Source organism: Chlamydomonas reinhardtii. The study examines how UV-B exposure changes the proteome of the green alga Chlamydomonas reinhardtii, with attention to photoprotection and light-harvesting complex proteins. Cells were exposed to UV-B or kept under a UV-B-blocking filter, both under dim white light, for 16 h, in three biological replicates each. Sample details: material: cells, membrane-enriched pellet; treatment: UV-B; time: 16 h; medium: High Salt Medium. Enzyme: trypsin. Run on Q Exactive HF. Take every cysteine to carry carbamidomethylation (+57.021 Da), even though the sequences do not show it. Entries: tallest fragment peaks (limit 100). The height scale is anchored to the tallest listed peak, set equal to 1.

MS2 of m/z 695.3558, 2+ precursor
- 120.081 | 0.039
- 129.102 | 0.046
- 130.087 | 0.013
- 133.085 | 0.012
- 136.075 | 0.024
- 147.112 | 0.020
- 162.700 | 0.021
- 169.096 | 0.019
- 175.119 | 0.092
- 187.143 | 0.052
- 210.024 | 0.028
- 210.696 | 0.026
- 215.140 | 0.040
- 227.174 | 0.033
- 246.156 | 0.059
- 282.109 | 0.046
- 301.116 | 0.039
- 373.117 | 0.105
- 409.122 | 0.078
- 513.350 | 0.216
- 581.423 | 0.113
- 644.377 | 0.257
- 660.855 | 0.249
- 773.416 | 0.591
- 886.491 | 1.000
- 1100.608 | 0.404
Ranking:
1) ECTLLEGLVEAR (good, 90%)
Calculated mass: 1388.6970 Da
Share of listed intensity explained: 62%
Bonds covered: 5 of 11
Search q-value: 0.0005
Source protein: Uncharacterized protein (CHLRE_02g099150v5, A8I1Y7)
Protein positions: 233-244
Order not shown by the fragments: E1-L4, G7-E10
Explained peaks: 886.49 = y8, 773.42 = y7, 644.38 = y6, 373.12 = b3-H2O, 175.12 = y1, 246.16 = y2, 187.14 = int(TL-CO), 215.14 = int(TL), 227.17 = int(LL)